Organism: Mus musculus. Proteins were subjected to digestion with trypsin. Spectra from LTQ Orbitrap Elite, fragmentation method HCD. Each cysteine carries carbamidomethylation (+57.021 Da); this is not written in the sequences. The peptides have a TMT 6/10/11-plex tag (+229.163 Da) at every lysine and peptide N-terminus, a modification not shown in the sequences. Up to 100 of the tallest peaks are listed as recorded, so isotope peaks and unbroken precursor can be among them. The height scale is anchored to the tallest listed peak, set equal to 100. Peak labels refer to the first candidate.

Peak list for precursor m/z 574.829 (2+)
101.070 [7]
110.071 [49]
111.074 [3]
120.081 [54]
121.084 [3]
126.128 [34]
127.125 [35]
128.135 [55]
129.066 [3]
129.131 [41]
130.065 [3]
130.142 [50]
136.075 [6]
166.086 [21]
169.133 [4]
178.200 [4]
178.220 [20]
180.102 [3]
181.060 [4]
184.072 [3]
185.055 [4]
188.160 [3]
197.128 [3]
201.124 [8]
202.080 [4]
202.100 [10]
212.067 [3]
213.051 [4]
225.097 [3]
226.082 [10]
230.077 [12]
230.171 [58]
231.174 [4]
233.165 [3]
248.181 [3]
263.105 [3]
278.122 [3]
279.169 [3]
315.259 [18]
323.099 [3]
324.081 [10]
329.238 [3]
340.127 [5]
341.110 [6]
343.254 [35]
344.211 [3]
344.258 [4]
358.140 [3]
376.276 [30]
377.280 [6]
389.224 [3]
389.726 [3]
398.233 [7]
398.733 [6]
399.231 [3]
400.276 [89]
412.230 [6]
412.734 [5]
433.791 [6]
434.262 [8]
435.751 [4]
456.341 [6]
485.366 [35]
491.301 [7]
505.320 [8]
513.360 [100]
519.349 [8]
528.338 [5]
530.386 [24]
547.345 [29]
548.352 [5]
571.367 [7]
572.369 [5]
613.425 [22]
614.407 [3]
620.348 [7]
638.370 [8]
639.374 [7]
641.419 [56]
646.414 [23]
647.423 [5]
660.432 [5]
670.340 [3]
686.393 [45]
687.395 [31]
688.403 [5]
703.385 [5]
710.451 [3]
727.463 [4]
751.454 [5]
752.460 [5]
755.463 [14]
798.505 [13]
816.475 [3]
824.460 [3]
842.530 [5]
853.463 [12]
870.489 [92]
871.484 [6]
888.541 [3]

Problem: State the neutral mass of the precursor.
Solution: 1147.643 Da, obtained as 2 × (m/z − 1.00728).

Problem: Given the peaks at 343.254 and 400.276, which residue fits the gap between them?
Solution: Between the peaks lies a gap of 57.022, matching glycine (G), for which the residue mass is 57.021.

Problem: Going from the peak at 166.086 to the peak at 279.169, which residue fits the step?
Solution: Observed difference: 113.083. Matching residue: leucine or isoleucine (L/I). Residue mass: 113.084.

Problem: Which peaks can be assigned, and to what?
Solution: b3 at 513.360, b6 at 870.489, b2 at 400.276, tag ion at 230.171, b4 at 641.419, reporter at 128.135, Imm-F at 120.081, reporter at 130.142, reporter at 129.131, reporter at 127.125, a3 at 485.366, b1 at 343.254, reporter at 126.128, a4 at 613.425, y1 at 166.086, a1 at 315.259, b5 at 755.463, b6-NH3 at 853.463, int. ND at 230.077, Imm-Q at 101.070, tag ion M+1 at 231.174, int. ND-CO at 202.080, b1 M+1 at 344.258, a5 at 727.463, Imm-F M+1 at 121.084, y2 at 279.169

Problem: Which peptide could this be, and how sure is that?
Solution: LGLQNDLF
Reliability: 99%

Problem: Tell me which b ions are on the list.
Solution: b1, b2, b3, b4, b5 and b6.

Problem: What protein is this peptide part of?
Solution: Puromycin-sensitive aminopeptidase (Npepps, Q11011), residues 617 to 624.